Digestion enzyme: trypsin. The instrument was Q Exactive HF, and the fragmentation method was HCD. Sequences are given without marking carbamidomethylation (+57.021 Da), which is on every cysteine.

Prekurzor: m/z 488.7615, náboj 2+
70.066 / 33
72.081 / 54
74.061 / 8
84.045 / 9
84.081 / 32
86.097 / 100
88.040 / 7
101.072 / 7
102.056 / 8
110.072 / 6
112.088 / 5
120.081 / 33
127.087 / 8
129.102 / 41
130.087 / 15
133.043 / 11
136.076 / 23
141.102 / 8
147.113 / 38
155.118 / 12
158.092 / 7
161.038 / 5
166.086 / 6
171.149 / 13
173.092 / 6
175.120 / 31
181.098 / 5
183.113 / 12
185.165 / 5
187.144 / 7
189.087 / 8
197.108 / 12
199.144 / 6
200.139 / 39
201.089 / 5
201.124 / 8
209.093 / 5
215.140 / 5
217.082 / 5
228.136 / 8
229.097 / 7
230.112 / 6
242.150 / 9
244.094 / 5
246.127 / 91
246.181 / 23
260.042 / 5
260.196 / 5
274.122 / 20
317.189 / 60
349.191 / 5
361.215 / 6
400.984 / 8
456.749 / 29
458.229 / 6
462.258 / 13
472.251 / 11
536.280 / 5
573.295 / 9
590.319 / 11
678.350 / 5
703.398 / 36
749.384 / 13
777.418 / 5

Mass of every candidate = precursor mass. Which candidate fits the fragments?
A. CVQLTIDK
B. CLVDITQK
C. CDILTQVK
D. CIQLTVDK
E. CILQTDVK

Candidate E: CILQTDVK.

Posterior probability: 99%
Ion assignments:
72.081  imm V
74.061  imm T
84.045  imm Q-NH3
84.081  imm K-NH3
86.097  imm L/I
88.040  imm D
101.072  imm Q
129.102  y1-H2O
130.087  y1-NH3
133.043  a1
147.113  y1
189.087  int(TD-CO)
217.082  int(TD)
230.112  int(QT)
242.150  int(LQ)
246.127  a2
246.181  y2
274.122  b2
361.215  y3
462.258  y4
573.295  y5-NH3
590.319  y5
703.398  y6